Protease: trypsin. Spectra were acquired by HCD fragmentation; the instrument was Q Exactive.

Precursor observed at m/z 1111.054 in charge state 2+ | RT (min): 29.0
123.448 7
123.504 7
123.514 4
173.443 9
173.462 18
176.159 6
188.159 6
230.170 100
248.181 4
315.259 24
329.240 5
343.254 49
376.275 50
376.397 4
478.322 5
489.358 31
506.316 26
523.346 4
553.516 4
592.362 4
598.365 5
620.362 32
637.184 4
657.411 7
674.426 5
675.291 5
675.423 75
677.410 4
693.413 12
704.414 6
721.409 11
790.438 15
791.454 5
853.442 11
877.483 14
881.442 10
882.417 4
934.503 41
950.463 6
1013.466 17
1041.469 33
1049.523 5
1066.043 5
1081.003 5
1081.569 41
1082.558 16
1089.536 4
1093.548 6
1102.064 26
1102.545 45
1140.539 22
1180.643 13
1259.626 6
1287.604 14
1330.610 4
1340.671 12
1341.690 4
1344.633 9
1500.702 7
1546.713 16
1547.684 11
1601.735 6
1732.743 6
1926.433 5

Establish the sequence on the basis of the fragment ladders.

At charge 2+, a precursor m/z of 1111.054 gives a neutral mass of 2220.093 Da.

y ladder, starting at 19.018 for water plus a proton, read from the C-terminus:
y1 376.275: +357.257 = K(+229.16)
y2 489.358: +113.083 = L/I
y? 675.423: +186.065 = a mass that would fit W, or A + D, or E + G
y? 790.438: +115.015 = D
y? 877.483: +87.045 = S
y? 934.503: +57.020 = G
y? 1081.569: +147.066 = F
y? 1180.643: +99.074 = V
y? 1340.671: +160.028 = C(+57.02)
y? 1500.702: +160.031 = C(+57.02)
y? 1601.735: +101.033 = T
From: last y ion; to: whole peptide (MH+); difference: 619.37 = a gap of unknown composition

The b series goes from the N-terminus, and its starting value is a proton (1.007):
b1 343.254: +342.247 = L/I with the terminal +229.16
b2 506.316: +163.062 = Y
b3 620.362: +114.046 = N
b4 721.409: +101.047 = T
b5 881.442: +160.033 = C(+57.02)
b6 1041.469: +160.027 = C(+57.02)
b7 1140.539: +99.070 = V
b8 1287.604: +147.065 = F
b9 1344.633: +57.029 = G
b? 1732.743: +388.110 = a gap of unknown composition
From the last b ion to the whole peptide (MH+, less water): 470.35 = a mass that would fit K(+229.16) + L/I

Sequence with mass gaps: [+229.1629]-LYNTC[+57.0215]C[+57.0215]VFGSD<186.065>LK[+229.1629]. Leu and Ile weigh the same, so both are written L.

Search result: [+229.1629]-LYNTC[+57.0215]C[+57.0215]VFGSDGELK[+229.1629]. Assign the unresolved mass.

186.065 Da is GE, whose residues add up to 186.064.
Calculated mass 2220.096 Da; observed 2220.093 Da.

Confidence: 99%
Peak identities: 230.17 is whole tag | 675.42 is y4 | 376.28 is y1 | 343.25 is b1 | 1102.55 is prec-NH3²⁺ | 934.50 is y7 | 1081.57 is y8 | 1041.47 is b6 | 620.36 is b3 | 489.36 is y2 | 1102.06 is prec-H2O²⁺ | 506.32 is b2 | 315.26 is a1 | 1140.54 is b7 | 790.44 is y5 | 877.48 is y6 | 1287.60 is b8 | 1180.64 is y9 | 693.41 is a4 | 1340.67 is y10 | 853.44 is a5 | 721.41 is b4 | 881.44 is b5 | 1344.63 is b9 | 657.41 is y4-H2O | 1500.70 is y11 | 1601.74 is y12 | 1732.74 is b13 | 478.32 is a2 | 592.36 is a3